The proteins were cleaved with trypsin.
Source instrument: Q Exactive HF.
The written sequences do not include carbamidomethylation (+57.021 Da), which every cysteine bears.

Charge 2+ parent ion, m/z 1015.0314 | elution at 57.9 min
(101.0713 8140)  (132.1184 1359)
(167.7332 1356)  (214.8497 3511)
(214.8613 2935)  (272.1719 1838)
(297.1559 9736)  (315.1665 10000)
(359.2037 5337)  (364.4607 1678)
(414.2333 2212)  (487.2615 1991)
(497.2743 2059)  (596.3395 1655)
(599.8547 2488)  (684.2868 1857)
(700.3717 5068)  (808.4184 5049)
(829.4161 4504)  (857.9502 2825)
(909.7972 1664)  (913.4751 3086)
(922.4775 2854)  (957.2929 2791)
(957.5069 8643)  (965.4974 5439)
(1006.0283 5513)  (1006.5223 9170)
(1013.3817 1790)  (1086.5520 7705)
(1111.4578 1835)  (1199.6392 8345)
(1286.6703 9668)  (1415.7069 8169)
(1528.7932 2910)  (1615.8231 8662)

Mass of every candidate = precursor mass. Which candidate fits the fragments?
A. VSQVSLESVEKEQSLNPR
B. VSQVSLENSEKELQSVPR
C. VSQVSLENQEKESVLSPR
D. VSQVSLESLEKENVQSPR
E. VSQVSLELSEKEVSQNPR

Candidate D.

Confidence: 99%
Peak annotations: 315.1665 -> b(3) | 297.1559 -> b(3)-H2O | 1286.6703 -> y(11) | 1006.5223 -> precursor-NH3++ | 1615.8231 -> y(14) | 957.5069 -> y(8) | 1199.6392 -> y(10) | 1415.7069 -> y(12) | 101.0713 -> imm. Q | 1086.5520 -> y(9) | 1006.0283 -> precursor-H2O++ | 965.4974 -> y(17)++ | 359.2037 -> y(3) | 700.3717 -> y(6) | 808.4184 -> y(14)++ | 829.4161 -> y(7) | 913.4751 -> y(16)-NH3++ | 1528.7932 -> y(13) | 857.9502 -> y(15)++ | 414.2333 -> b(4) | 487.2615 -> y(4) | 272.1719 -> y(2) | 596.3395 -> b(6)-H2O